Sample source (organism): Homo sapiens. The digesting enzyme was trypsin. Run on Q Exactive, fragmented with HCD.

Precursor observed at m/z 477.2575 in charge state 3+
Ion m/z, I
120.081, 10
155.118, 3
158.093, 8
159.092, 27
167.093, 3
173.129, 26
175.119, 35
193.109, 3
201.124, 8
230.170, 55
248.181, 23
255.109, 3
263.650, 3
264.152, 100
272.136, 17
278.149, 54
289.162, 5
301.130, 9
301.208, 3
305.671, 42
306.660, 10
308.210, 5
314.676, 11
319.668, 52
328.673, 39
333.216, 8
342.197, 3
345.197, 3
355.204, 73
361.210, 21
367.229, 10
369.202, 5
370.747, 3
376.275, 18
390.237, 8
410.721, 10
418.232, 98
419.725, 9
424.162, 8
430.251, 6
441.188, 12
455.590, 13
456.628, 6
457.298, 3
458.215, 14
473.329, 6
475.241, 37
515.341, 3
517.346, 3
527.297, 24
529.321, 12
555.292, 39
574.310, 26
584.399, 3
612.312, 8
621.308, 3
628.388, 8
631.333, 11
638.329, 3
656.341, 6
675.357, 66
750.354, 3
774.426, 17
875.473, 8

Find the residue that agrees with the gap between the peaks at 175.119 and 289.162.
Taking the difference yields 114.043, in agreement with asparagine (N), residue mass 114.043.

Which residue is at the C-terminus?
Residue: arginine (R).

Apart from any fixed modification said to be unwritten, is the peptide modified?
Yes (a TMT 6/10/11-plex tag on the N-terminus).

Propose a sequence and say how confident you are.
[TMT6plex]-MGHTVTVWNR (confidence 99%)

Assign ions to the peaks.
158.093 is y1-17; 159.092 is immonium W; 173.129 is internal TV-28; 175.119 is y1; 201.124 is internal TV; 230.170 is cleaved tag; 272.136 is y2-17; 278.149 is b3^2; 289.162 is y2; 301.130 is internal WN; 319.668 is b4-18^2; 328.673 is b4^2; 333.216 is a1; 361.210 is b1; 369.202 is b5-18^2; 390.237 is a2; 418.232 is b2; 419.725 is b6-18^2; 458.215 is y3-17; 475.241 is y3; 527.297 is a3; 555.292 is b3; 574.310 is y4; 638.329 is b4-18; 656.341 is b4; 675.357 is y5; 774.426 is y6; 875.473 is y7

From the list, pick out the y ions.
y1, y2, y3, y4, y5, y6 and y7.